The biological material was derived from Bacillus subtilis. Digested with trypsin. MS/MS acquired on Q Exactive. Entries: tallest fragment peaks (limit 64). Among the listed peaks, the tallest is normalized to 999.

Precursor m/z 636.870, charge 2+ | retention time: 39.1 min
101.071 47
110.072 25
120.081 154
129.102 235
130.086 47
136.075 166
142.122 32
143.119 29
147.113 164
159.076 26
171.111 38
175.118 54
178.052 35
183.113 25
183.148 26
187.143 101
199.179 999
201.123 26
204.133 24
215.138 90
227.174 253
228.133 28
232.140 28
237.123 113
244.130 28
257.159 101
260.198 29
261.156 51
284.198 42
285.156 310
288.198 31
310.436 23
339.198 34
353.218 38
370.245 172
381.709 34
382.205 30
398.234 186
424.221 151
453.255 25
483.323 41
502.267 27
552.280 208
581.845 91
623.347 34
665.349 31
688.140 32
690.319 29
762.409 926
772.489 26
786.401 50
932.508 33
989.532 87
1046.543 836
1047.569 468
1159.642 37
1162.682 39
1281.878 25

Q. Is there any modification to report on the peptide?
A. Modifications to report: none.

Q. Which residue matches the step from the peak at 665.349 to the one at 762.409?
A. Observed difference: 97.060. Matching residue: proline (P). Residue mass: 97.053.

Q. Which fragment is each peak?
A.
- 147.113: y1+
- 204.133: y2+
- 261.156: y3+
- 424.221: y4+
- 552.280: y6+
- 665.349: y7+
- 762.409: y8+
- 381.709: y8++
- 932.508: y10+
- 989.532: y11+
- 1046.543: y12+
- 1159.642: y13+
- 227.174: b2+
- 284.198: b3+
- 398.234: b5+
- 129.102: y1-H2O+
- 130.086: y1-NH3+
- 244.130: y3-NH3+
- 199.179: a2+
- 370.245: a5+
- 143.119: internal IG-CO
- 171.111: internal IG
- 228.133: internal IGG
- 285.156: internal IGGG
- 339.198: internal PIGA
- 502.267: internal PIGAY
- 136.075: imm. Y

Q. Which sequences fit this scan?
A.
1. IIGGGLPIGAYGGK	secure